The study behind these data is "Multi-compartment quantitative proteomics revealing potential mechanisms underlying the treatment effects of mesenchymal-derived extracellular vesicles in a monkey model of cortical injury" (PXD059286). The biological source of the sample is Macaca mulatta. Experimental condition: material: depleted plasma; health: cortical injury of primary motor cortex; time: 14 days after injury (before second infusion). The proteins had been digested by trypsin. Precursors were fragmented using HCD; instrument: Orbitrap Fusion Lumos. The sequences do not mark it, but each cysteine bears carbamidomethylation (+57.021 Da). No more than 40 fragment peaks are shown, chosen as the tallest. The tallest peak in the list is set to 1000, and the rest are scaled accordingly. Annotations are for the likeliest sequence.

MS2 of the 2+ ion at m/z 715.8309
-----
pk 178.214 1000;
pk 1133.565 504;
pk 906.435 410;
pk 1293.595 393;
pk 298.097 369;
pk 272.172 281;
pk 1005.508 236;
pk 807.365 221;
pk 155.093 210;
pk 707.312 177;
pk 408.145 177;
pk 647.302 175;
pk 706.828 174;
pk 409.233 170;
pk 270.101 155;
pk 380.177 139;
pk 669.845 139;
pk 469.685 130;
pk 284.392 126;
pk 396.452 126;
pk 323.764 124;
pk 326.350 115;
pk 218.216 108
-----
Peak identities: 1133.565 -> y9, 906.435 -> y7, 1293.595 -> y10, 298.097 -> b2, 272.172 -> y2, 1005.508 -> y8, 807.365 -> y6, 707.312 -> precursor-NH3++, 408.145 -> b3-H2O, 647.302 -> y10++, 706.828 -> precursor-H2O++, 409.233 -> y3, 270.101 -> a2
Best hit: HCQVVCTHHPR
Confidence: 0.99
Not ruled out: none found
Molecular formula: C58H91N23O16S2
Intensity explained: 61%
Measured neutral mass: 1429.647 Da